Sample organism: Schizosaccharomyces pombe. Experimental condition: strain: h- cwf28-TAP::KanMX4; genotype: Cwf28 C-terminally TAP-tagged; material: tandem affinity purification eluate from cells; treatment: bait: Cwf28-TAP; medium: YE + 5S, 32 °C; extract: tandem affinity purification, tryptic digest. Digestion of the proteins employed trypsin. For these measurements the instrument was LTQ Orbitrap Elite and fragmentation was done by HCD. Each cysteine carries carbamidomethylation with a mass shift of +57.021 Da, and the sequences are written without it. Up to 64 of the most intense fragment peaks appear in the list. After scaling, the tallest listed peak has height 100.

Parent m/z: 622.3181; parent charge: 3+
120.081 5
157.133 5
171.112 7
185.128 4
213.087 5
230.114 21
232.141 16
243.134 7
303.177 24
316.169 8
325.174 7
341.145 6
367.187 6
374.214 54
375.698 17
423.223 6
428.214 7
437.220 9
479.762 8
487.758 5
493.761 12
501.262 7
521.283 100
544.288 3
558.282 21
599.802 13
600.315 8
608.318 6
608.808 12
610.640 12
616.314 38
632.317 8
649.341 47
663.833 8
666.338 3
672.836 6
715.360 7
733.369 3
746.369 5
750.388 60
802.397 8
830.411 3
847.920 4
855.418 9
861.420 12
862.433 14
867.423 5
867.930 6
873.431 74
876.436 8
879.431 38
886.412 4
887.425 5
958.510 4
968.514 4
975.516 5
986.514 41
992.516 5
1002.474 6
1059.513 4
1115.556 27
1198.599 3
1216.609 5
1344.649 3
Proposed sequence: LGDSKVDSALETQFAAGR
Assignment confidence: 99%
Mods: none; Formula: C79H129N23O29; Calculated monoisotopic mass: 1863.9327 Da; Precursor error: -0.1 ppm; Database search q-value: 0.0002; Measured neutral mass: 1863.932 Da; Residues the ladder does not order: D3-K5, V6-D7, G17-R18
Ions assigned: Imm-F at 120.08; int(AL-CO) at 157.13; b_2+ at 171.11; int(AL) at 185.13; int(TQ) at 230.11; y_2+ at 232.14; int(LE) at 243.13; y_3+ at 303.18; y_6++ at 325.17; y_7-NH3++ at 367.19; y_4+ at 374.21; y_7++ at 375.70; b_9-H2O++ at 428.21; b_9++ at 437.22; y_9-H2O++ at 487.76; b_10++ at 493.76; b_5+ at 501.26; y_5+ at 521.28; b_11++ at 558.28; b_12-H2O++ at 599.80; b_12++ at 608.81; precursor-H2O+++ at 616.31; y_6-NH3+ at 632.32; y_6+ at 649.34; b_13-H2O++ at 663.83; b_13++ at 672.84; b_7+ at 715.36; y_7-NH3+ at 733.37; b_14++ at 746.37; y_7+ at 750.39; b_8+ at 802.40; y_16++ at 847.92; b_9-H2O+ at 855.42; y_8-H2O+ at 861.42; y_17-H2O++ at 867.42; y_17-H2O++ 13C at 867.93; b_9+ at 873.43; y_17++ at 876.44; y_8+ at 879.43; b_10+ at 986.51; y_9+ at 992.52; b_11+ at 1115.56; b_12-H2O+ at 1198.60; b_12+ at 1216.61